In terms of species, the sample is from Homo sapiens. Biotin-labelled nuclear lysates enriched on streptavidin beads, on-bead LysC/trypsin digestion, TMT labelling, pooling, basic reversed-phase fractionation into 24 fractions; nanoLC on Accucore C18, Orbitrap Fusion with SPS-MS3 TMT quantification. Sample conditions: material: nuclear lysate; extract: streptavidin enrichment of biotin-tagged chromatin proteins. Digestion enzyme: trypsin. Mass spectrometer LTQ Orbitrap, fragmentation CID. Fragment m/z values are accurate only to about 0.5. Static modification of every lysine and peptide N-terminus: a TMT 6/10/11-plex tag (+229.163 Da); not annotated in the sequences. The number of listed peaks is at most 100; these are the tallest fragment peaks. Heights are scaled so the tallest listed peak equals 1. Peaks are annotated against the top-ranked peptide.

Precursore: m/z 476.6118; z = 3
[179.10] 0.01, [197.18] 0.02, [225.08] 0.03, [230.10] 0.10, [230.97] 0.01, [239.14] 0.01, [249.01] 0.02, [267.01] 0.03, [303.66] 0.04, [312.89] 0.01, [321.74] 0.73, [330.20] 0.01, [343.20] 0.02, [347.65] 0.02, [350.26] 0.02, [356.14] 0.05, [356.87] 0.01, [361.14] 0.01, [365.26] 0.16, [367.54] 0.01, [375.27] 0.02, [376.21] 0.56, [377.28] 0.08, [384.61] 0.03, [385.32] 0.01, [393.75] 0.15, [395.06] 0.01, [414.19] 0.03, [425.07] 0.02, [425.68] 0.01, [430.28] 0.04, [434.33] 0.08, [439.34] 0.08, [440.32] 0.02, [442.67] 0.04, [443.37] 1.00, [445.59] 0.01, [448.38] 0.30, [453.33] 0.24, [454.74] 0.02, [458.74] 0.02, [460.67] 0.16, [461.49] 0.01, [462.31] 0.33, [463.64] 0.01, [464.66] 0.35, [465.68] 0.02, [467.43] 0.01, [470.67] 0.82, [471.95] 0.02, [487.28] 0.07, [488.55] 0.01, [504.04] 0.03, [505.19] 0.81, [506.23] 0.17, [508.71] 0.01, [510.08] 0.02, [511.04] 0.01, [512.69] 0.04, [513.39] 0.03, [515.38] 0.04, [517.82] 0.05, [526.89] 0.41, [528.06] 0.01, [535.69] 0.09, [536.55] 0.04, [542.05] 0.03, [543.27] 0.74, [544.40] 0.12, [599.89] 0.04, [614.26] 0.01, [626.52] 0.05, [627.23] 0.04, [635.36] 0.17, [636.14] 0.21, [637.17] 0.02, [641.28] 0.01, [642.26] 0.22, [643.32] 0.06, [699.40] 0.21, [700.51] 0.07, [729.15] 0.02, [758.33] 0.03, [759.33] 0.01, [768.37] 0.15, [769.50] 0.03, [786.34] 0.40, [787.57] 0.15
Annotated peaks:
y1 +K	376.21
y2 +E	505.19
y3 +H	642.26
y4++ +S	365.26
y6++ +VG	443.37
b2 +LA	414.19
b4++ +EV	321.74
b5 +G	699.40
b7++ +SH	462.31
b8++ +E	526.89
y2-H2O	487.28
y6-H2O++	434.33
b7-H2O++	453.33
y5++ or b6++	393.75
b3 or y8++	543.27
b6-H2O or y5-H2O	768.37
y5 or b6	786.34
p-H2O+++	470.67
y1 M+1	377.28
y2 M+1	506.23
y3 M+1	643.32
b5 M+1	700.51
Top hit: LAEVGSHEK - confident
PTMs: only the fixed ones
Formula: C57[13C]8H108N14[15N]2O19
Calculated mass: 1426.8186 Da
Matched intensity: 72%
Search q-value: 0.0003
Species: Homo sapiens
Precursor neutral mass: 1426.814 Da